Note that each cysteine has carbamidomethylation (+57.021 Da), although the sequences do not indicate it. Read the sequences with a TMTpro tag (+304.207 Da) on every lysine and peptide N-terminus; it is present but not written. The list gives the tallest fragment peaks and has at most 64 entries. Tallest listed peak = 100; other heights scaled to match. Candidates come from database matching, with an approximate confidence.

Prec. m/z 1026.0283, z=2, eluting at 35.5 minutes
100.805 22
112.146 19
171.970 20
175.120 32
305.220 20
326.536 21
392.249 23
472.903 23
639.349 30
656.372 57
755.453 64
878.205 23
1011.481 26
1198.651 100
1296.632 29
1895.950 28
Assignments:
175.120: y1
656.372: y6
755.453: y7
1198.651: y12
392.249: b1
1011.481: b8
639.349: y6-17
Interpretation: SMGTGDSAGVEVPSSPLR (fairly high)
Chemical formula: C79[13C]7H144N22[15N]2O31S; Monoisotopic mass: 2050.0326 Da; Share of listed intensity explained: 62%; Source protein: Zinc finger C3HC-type protein 1 (Zc3hc1, Q80YV2); Position in protein: 380-397; Neutral mass: 2050.042 Da; Residues whose order the peaks leave open: M2-D6, S7-A8, G9-E11, P13-L17

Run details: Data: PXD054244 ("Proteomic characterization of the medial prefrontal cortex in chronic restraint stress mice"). The specimen is from Mus musculus. Sample conditions: material: medial prefrontal cortex. The proteins underwent trypsin digestion. Recorded on Orbitrap Fusion Lumos.